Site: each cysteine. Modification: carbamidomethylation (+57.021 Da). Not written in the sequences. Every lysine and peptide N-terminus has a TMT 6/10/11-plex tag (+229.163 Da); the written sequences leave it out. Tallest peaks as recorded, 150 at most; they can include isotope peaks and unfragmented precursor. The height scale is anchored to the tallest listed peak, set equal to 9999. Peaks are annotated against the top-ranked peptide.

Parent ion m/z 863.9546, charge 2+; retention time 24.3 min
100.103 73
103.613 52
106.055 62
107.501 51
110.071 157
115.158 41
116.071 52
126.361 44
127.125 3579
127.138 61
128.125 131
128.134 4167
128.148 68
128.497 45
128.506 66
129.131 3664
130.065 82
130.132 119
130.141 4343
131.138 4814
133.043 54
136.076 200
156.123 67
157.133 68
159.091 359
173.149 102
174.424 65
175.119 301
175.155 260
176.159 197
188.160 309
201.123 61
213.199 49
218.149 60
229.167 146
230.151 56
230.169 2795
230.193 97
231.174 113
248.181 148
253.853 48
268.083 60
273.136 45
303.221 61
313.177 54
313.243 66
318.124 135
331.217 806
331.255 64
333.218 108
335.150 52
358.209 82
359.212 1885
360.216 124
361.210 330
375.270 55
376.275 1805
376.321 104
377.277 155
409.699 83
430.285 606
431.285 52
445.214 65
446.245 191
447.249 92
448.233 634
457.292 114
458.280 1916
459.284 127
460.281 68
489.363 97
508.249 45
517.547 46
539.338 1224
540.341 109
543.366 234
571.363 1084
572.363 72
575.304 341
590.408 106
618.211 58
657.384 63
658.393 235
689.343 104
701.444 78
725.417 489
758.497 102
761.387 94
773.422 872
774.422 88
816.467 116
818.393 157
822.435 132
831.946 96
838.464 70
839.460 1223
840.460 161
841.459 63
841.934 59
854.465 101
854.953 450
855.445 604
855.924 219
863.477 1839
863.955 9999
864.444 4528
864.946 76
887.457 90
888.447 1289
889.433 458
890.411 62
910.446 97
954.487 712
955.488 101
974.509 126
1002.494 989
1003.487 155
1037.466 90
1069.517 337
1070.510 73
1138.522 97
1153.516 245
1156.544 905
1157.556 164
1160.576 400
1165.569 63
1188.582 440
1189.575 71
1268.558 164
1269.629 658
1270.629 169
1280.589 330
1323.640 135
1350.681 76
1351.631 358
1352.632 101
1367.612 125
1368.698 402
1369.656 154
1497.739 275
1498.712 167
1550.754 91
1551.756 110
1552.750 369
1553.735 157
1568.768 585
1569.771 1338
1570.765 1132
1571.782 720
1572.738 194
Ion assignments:
376.275,y1
539.338,y2
725.417,y3
839.460,y4
954.487,y5
1069.517,y6
1156.544,y7
1269.629,y8
1368.698,y9
359.212,b1
458.280,b2
571.363,b3
658.393,b4
773.422,b5
888.447,b6
1002.494,b7
1351.631,b9
822.435,y4-NH3
1350.681,y9-H2O
331.217,a1
430.285,a2
543.366,a3
1323.640,a9
854.953,precursor-H2O++
855.445,precursor-NH3++
863.955,precursor++
201.123,int(IS)
136.076,imm. Y
159.091,imm. W
230.169,cleaved tag
127.125,reporter
127.138,reporter
128.125,reporter
128.134,reporter
129.131,reporter
130.132,reporter
130.141,reporter
131.138,reporter
231.174,cleaved tag M+1
360.216,b1 M+1
377.277,y1 M+1
431.285,a2 M+1
459.284,b2 M+1
540.341,y2 M+1
572.363,b3 M+1
774.422,b5 M+1
840.460,y4 M+1
841.459,y4 M+2
955.488,y5 M+1
1157.556,y7 M+1
1270.629,y8 M+1
1352.632,b9 M+1
Best match: EVISDDNWYK - 99%
Elemental formula: C73[13C]8H121N15[15N]2O24; Calculated mass: 1725.8979 Da; Intensity explained: 71%; Bond coverage: 9 of 9; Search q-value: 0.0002; Protein: Medium-chain acyl-CoA ligase ACSF2, mitochondrial (ACSF2, A0A8V1AJQ5); Measured neutral mass: 1725.895 Da

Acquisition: In terms of species, the sample is from Gallus gallus. Experimental condition: strain: specific-pathogen-free chicken; material: bursa of Fabricius; fraction: 5. Protein cleavage by trypsin. Mass spectrometer Q Exactive Plus, fragmentation HCD.